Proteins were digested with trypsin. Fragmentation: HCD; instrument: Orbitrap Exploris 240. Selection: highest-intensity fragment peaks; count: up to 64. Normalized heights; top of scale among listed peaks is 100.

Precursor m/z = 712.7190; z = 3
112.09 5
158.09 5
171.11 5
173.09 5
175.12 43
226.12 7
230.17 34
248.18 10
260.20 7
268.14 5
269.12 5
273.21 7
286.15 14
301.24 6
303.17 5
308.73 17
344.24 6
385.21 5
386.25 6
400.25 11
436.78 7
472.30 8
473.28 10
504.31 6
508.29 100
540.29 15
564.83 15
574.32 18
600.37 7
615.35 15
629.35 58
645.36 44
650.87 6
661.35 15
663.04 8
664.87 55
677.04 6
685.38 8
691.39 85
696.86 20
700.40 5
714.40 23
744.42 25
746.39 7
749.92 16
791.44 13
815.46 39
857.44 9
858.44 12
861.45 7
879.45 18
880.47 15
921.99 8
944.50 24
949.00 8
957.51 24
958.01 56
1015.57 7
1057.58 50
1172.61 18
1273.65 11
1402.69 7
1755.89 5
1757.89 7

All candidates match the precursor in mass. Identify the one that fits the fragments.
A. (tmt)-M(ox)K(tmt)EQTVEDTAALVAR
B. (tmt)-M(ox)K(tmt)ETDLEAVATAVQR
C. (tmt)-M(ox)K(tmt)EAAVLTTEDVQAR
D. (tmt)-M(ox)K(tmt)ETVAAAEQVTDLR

Answer: B
b and y ions matched in the spectrum: 3 for A, 15 for B, 4 for C and 4 for D.

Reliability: 99%
Fragment matches: 175.12 y1, 303.17 y2, 473.28 y4, 574.32 y5, 645.36 y6, 744.42 y7, 815.46 y8, 944.50 y9, 1057.58 y10, 1172.61 y11, 1273.65 y12, 1402.69 y13, 880.47 y14++, 540.29 b5++, 661.35 b7++, 696.86 b8++, 746.39 b9++, 158.09 y1-NH3, 286.15 y2-NH3, 385.21 y3-NH3, 1015.57 b5-CH4SO, 691.39 precursor-CH4SO+++, 112.09 imm R-NH3, 230.17 cleaved tag